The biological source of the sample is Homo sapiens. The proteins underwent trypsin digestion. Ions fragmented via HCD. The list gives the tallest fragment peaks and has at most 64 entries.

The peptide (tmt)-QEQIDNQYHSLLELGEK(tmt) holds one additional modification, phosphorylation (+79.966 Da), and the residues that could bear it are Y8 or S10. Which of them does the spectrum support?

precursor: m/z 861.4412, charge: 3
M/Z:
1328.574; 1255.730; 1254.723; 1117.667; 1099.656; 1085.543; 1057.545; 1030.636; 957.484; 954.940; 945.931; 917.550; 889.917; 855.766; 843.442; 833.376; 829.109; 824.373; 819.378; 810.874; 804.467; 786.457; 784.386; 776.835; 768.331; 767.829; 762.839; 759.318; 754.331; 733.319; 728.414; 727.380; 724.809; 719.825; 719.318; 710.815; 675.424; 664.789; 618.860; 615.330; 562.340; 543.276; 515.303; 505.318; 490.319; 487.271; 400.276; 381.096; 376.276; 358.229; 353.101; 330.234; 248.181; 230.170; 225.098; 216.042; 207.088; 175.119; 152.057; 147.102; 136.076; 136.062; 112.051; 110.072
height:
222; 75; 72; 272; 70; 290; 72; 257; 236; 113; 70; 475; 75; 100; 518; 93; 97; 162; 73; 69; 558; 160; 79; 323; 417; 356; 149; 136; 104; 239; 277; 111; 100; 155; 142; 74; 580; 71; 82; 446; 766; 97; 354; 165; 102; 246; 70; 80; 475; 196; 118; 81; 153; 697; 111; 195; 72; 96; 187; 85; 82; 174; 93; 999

Modification at Y8 explains b9^2 at 733.319, y8 at 1117.667 and b8 at 1328.574; modification at S10 does not. The modification is placed on Y8, which gives (tmt)-QEQIDNQY(ph)HSLLELGEK(tmt).

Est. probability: 99%
Assigned peaks: 376.28 [y1 +K(tmt)], 505.32 [y2 +E], 562.34 [y3 +G], 675.42 [y4 +L], 804.47 [y5 +E], 917.55 [y6 +L], 1030.64 [y7 +L], 1117.67 [y8 +S], 1254.72 [y9 +H], 358.23 [b1 +(tmt)-Q], 487.27 [b2 +E], 615.33 [b3 +Q], 728.41 [b4 +I], 843.44 [b5 +D], 957.48 [b6 +N], 1085.54 [b7 +Q], 1328.57 [b8 +Y(ph)], 733.32 [b9^2 +H], 776.84 [b10^2 +S], 833.38 [b11^2 +L], 889.92 [b12^2 +L], 786.46 [y5-H2O], 1099.66 [y8-H2O], 618.86 [y9-H2O^2], 724.81 [b9-NH3^2], 767.83 [b10-H2O^2], 824.37 [b11-H2O^2], 945.93 [b13-NH3^2], 330.23 [a1], 1057.55 [a7], 855.77 [prec-NH3^3], 207.09 [internal HS-H2O], 225.10 [internal HS], 353.10 [internal Y(ph)H-CO], 381.10 [internal Y(ph)H], 110.07 [imm. H], 136.08 [imm. Y], 216.04 [imm. Y(ph)], 230.17 [intact tag], 768.33 [b10-H2O^2 13C], 1255.73 [y9 13C]